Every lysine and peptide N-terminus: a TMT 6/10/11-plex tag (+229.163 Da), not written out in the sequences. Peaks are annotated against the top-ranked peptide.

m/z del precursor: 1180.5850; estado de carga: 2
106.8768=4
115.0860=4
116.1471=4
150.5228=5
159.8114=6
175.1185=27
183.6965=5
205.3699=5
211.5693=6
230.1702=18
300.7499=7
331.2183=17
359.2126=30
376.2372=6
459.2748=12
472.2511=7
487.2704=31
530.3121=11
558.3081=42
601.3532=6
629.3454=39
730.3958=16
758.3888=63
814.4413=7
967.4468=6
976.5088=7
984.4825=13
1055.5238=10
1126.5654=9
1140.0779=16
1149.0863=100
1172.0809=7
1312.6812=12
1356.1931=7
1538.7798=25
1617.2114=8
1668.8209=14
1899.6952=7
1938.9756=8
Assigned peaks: 175.1185 y1 +R | 359.2126 b1 +E | 487.2704 b2 +Q | 558.3081 b3 +A | 629.3454 b4 +A | 758.3888 b5 +E | 984.4825 b7 +PE | 1055.5238 b8 +A | 1126.5654 b9 +A | 472.2511 y4-CH4SO | 814.4413 y7-CH4SO | 1312.6812 y12-CH4SO | 1538.7798 y14-CH4SO | 331.2183 a1 | 459.2748 a2 | 530.3121 a3 | 601.3532 a4 | 730.3958 a5 | 230.1702 tag ion
Sequence: EQAAEPEAAQEVTQLM(ox)VDR, 0.99
Elemental formula: C95[13C]4H163N26[15N]O37S; Error: +1.1 ppm; Cleavages seen: 9 of 18; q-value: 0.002; Neutral mass: 2359.155 Da

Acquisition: Origin (species): Canis lupus familiaris. The proteins had been digested by trypsin. Instrument = Orbitrap Fusion Lumos.